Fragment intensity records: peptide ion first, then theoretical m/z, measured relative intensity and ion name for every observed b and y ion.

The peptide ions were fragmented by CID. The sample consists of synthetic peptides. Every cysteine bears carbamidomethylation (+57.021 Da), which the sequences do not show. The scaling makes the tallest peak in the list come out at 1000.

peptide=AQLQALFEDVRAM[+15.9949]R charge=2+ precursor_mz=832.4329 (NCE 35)
<peaks>
313.187 82 b3
322.154 6 y2
393.191 58 y3
441.246 41 b4
446.719 22 y7++
512.283 187 b5
520.253 51 y8++
549.293 48 y4
576.795 28 y9++
612.314 51 y10++
625.367 226 b6
636.341 19 b11++
648.361 1000 y5
676.343 53 y11++
732.885 80 y12++
745.377 67 b13++
763.388 228 y6
772.435 194 b7
796.914 52 y13++
892.431 63 y7
901.478 110 b8
1016.505 548 b9
1039.499 70 y8
1115.573 47 b10
1152.583 25 y9
1223.620 31 y10
1271.674 124 b11
1342.711 47 b12
1351.679 8 y11
1464.763 4 y12
1489.747 86 b13
</peaks>

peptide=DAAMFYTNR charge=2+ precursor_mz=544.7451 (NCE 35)
<peaks>
175.119 85 y1
187.071 144 b2
258.108 460 b3
277.140 5 y4++
289.162 79 y2
350.674 10 y5++
389.149 302 b4
390.210 292 y3
416.195 65 y6++
451.713 219 y7++
487.232 118 y8++
536.217 908 b5
553.273 623 y4
699.281 137 b6
700.341 1000 y5
800.328 87 b7
831.382 362 y6
902.419 115 y7
914.371 26 b8
973.456 1 y8
</peaks>

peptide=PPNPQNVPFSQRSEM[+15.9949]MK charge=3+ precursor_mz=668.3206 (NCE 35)
<peaks>
195.113 18 b2
213.098 20 y3++
278.153 38 y2
309.156 109 b3
321.135 8 y5++
399.186 29 y6++
406.208 30 b4
425.189 89 y3
463.215 42 y7++
506.731 22 y8++
534.267 67 b5
554.231 61 y4
580.265 70 y9++
628.792 372 y10++
641.263 275 y5
648.310 222 b6
678.326 67 y11++
681.849 12 b12++
735.347 142 y12++
747.378 232 b7
789.887 236 b14++
797.364 18 y6
799.377 61 y13++
844.431 11 b8
847.903 1000 y14++
863.404 168 b15++
904.925 71 y15++
925.423 13 y7
928.925 344 b16++
953.451 107 y16++
991.500 21 b9
1012.455 33 y8
1078.532 12 b10
1159.523 20 y9
1206.590 12 b11
1256.576 64 y10
1355.645 3 y11
1469.688 10 y12
1578.766 4 b14
1597.746 6 y13
</peaks>

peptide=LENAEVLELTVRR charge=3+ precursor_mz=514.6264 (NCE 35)
<peaks>
166.114 1 y2++
175.119 4 y1
243.134 84 b2
266.172 1 y4++
322.714 7 y5++
331.220 2 y2
357.177 11 b3
387.235 7 y6++
428.214 11 b4
430.288 4 y3
443.777 14 y7++
493.311 48 y8++
557.257 3 b5
557.833 46 y9++
593.351 85 y10++
644.420 3 y5
650.373 1000 y11++
656.325 6 b6
684.380 2 b12++
714.894 208 y12++
769.409 1 b7
773.463 1 y6
886.547 1 y7
898.452 1 b8
1011.536 1 b9
1114.658 1 y9
</peaks>

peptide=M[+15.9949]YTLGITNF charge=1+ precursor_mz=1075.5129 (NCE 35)
<peaks>
311.106 46 b2
381.177 91 y3
412.154 72 b3
494.261 34 y4
525.238 84 b4
551.282 195 y5
582.259 258 b5
664.366 552 y6
695.343 1000 b6
765.414 497 y7
796.391 491 b7
910.434 664 b8
928.477 65 y8
</peaks>

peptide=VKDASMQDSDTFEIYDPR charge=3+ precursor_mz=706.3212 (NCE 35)
<peaks>
228.171 4 b2
251.137 2 b5++
272.172 377 y2
316.657 1 b6++
332.177 4 y5++
343.198 5 b3
387.199 25 y3
396.698 6 y6++
414.235 6 b4
438.200 7 b8++
470.232 9 y7++
481.716 4 b9++
501.267 10 b5
539.229 13 b10++
550.262 117 y4
578.269 7 y9++
589.753 13 b11++
621.786 10 y10++
632.307 23 b6
663.288 126 b12++
663.346 126 y5
679.299 29 y11++
727.809 38 b13++
743.328 10 y12++
760.366 16 b7
784.351 107 b14++
792.389 76 y6
852.365 12 y14++
865.883 46 b15++
875.393 15 b8
887.883 3 y15++
923.396 1000 b16++
939.457 39 y7
945.397 5 y16++
962.425 8 b9
1009.444 4 y17++
1040.505 7 y8
1077.452 12 b10
1155.532 3 y9
1178.499 16 b11
1242.564 1 y10
1325.568 12 b12
1357.591 3 y11
1454.610 10 b13
1485.649 1 y12
1567.694 1 b14
</peaks>